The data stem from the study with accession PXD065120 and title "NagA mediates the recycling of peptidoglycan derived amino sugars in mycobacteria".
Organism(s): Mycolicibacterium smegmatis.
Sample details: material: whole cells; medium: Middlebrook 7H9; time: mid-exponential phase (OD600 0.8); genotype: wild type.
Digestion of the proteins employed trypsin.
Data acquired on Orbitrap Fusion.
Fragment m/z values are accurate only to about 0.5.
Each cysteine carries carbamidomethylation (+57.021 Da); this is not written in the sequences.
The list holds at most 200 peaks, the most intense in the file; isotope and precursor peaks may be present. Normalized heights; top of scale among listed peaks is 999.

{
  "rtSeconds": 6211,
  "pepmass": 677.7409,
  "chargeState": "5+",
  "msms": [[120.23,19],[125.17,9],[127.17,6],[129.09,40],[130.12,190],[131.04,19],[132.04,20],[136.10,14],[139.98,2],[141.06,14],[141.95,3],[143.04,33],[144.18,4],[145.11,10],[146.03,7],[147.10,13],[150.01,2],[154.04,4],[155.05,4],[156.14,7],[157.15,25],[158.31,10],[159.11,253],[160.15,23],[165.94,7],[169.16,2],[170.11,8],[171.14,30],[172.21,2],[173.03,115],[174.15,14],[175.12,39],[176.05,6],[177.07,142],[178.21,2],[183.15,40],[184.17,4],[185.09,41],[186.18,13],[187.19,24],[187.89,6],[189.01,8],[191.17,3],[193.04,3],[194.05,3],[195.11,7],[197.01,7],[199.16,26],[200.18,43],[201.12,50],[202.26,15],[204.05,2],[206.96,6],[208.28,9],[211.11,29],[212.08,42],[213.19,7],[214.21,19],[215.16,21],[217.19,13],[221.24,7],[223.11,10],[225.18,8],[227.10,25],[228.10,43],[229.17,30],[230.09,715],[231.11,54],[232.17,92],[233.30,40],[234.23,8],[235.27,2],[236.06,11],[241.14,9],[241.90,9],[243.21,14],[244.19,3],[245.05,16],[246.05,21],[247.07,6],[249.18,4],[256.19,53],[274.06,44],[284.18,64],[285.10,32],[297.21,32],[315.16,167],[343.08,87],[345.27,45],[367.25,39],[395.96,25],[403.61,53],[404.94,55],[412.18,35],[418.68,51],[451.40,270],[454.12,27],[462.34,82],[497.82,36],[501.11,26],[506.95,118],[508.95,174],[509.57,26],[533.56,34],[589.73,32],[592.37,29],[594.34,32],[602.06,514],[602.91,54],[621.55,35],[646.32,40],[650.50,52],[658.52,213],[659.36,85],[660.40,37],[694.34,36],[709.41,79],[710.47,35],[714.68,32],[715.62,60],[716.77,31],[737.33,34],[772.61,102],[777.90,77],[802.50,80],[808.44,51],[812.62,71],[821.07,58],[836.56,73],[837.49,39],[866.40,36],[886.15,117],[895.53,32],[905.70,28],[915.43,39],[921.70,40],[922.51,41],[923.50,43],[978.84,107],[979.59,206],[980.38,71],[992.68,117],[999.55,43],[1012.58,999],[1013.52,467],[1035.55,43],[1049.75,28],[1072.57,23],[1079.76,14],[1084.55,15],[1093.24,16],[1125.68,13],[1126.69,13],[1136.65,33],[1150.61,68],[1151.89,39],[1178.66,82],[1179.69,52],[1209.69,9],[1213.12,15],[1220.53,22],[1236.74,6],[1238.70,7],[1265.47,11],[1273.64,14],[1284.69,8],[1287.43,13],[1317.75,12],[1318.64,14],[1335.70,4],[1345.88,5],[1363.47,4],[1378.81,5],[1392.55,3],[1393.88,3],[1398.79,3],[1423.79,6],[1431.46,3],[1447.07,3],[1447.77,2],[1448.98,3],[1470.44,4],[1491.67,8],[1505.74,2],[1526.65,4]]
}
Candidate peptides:
* GGSDHGLIMQGPHGPISEADILWDLASRLEGR (prob. 0.99)
Modified residues: none; Molecular formula: C146H230N44O47S; Calculated monoisotopic mass: 3383.6681 Da
Ion assignments: y(1)+ = 175.12 | y(2)+ = 232.17 | y(8)++ = 451.40 | y(9)++ = 508.95 | y(10)++ = 602.06 | y(11)++ = 658.52 | y(13)++ = 772.61 | y(19)++ = 1049.75 | b(5)+ = 454.12 | b(8)+ = 737.33 | b(12)+ = 1150.61 | b(16)++ = 777.90 | b(18)++ = 886.15 | b(20)++ = 978.84 | y(1)-H2O+ = 157.15 | y(2)-NH3+ = 215.16 | y(3)-H2O+ = 343.08 | y(9)-NH3+ = 999.55 | imm. W = 159.11